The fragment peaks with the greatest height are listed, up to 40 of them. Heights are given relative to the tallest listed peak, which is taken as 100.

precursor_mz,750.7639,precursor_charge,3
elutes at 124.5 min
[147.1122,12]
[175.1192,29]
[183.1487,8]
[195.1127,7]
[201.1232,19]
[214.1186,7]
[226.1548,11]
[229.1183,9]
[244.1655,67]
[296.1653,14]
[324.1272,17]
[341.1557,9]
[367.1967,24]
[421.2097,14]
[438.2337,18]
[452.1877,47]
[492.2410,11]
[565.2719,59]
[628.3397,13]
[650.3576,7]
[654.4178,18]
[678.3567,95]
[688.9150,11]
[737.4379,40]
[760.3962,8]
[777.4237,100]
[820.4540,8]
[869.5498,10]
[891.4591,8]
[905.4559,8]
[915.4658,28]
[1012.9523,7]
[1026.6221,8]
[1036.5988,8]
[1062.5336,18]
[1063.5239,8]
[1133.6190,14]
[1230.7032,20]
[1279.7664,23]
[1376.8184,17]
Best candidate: (ac)-GSHQLLVPPPEALSKPLSIPK
Certainty: almost certain, 99%
Competing matches: none
PTMs: acetylation on the N-terminus
Molecular formula: C104H172N26O29
Precursor error: -3.8 ppm
Explained intensity: 68%
Bonds covered: 11 of 20
Protein match: Alanine--glyoxylate aminotransferase (Agxt, P09139)
Protein positions: 24-44
Taxon: Rattus norvegicus
Measured neutral mass: 2249.270 Da
Order not shown by the fragments: G1-H3, P10-L13, S14-K15, P16-I19
Fragment annotation:
y1: 147.1122
y2: 244.1655
y6: 654.4178
y8: 869.5498
y12: 1279.7664
y13: 1376.8184
y13 2+: 688.9150
y14 2+: 737.4379
b3: 324.1272
b4: 452.1877
b5: 565.2719
b6: 678.3567
b7: 777.4237
y2-H2O: 226.1548
b7-NH3: 760.3962
a6: 650.3576
internal PP: 195.1127
internal LS: 201.1232
internal PPPE: 421.2097

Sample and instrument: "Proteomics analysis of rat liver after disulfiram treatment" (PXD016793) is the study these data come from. Species sampled: Rattus norvegicus. The sample: strain: Sprague-Dawley; material: liver; treatment: none (standard diet alone); dose: 0 mg/kg body weight; medium: standard diet; time: 12 weeks. The proteins were cleaved with trypsin. Data were collected with HCD fragmentation on Q Exactive.